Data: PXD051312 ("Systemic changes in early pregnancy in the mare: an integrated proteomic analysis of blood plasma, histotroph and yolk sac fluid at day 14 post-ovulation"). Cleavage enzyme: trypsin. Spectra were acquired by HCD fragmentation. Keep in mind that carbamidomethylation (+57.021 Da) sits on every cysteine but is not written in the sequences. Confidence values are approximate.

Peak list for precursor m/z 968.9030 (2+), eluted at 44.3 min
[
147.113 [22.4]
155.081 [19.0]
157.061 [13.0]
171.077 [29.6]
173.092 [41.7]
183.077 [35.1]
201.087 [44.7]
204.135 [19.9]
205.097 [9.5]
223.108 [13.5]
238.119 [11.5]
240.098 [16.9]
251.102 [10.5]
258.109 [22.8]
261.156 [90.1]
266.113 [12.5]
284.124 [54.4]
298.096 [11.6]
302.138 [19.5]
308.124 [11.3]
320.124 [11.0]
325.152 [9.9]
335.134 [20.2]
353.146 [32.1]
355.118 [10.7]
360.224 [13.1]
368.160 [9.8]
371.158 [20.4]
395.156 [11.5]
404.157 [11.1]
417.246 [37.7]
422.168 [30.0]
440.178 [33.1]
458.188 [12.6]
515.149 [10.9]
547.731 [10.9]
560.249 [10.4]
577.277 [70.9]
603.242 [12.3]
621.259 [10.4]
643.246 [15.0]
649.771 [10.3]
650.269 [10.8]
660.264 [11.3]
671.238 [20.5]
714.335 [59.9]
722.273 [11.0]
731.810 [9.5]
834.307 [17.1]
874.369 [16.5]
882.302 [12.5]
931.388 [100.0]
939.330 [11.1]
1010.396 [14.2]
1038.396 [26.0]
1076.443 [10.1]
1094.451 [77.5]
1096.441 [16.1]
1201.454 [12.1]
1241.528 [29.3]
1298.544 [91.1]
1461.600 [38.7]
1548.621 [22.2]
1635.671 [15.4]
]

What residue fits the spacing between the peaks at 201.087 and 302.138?
Peak-to-peak difference 101.051; matches threonine (T), residue mass 101.048.

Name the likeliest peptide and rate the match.
EATSSYGFYGCHCGVGGK (confidence 99%)

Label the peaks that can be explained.
y1 at 147.11, y2 at 204.14, y3 at 261.16, y4 at 360.22, y5 at 417.25, y6 at 577.28, y7 at 714.34, y8 at 874.37, y9 at 931.39, y10 at 1094.45, y10^2 at 547.73, y11 at 1241.53, y11^2 at 621.26, y12 at 1298.54, y12^2 at 649.77, y13 at 1461.60, y15 at 1635.67, b2 at 201.09, b3 at 302.14, y6-NH3 at 560.25, b2-H2O at 183.08, b3-H2O at 284.12, b4-H2O at 371.16, b5-H2O at 458.19, a2 at 173.09, internal GF at 205.10, internal SY-CO at 223.11, internal SY at 251.10, internal CH at 298.10, internal SYG at 308.12, internal GCH at 355.12, internal YGF at 368.16, internal SSYG at 395.16, internal GCHC at 515.15, y12^2 iso1 at 650.27

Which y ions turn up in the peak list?
y1, y2, y3, y4, y5, y6, y7, y8, y9, y10, y11, y12, y13 and y15.

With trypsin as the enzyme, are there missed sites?
No.

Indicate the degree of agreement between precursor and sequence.
The theoretical value, m/z 968.9013, yields a relative error of +1.8 ppm.

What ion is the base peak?
The peak at m/z 931.388 belongs to y9, i.e. the last 9 residues (GCHCGVGGK), charge 1+.